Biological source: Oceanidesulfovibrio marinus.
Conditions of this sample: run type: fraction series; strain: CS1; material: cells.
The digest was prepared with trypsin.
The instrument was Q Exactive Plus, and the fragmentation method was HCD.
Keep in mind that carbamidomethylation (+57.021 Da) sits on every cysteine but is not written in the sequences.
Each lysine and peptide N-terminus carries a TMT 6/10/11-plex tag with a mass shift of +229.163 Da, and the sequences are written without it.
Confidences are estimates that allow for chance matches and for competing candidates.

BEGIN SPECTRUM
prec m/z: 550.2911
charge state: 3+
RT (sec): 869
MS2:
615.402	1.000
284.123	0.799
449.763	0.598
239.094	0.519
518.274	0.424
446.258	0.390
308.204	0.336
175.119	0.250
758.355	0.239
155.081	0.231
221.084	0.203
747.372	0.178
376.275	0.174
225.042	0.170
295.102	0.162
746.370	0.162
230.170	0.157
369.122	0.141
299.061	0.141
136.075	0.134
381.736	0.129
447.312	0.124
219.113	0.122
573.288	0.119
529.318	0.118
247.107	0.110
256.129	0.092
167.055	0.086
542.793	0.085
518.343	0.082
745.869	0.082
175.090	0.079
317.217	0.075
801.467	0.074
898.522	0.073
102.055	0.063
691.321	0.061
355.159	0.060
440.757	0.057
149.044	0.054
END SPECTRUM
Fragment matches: 175.12 -> y(1) +R | 317.22 -> y(3)^2+ +TK | 381.74 -> y(4)^2+ +E | 446.26 -> y(5)^2+ +E | 758.36 -> b(4) | 102.06 -> Imm-E | 136.08 -> Imm-Y | 230.17 -> intact tag
Peptide: SYYDEETKR, 95%
Modified residues: only the fixed ones
Precursor mass error: +0.3 ppm
Bond coverage: 4 of 8
From protein: Alpha-1,4 glucan phosphorylase (DQK91_00720, A0A6P1ZKK9)
Position in protein: 82-90
Species: Oceanidesulfovibrio marinus
Measured neutral mass: 1647.851 Da
Order not fixed by the main ion series: S1-D4, T7-K8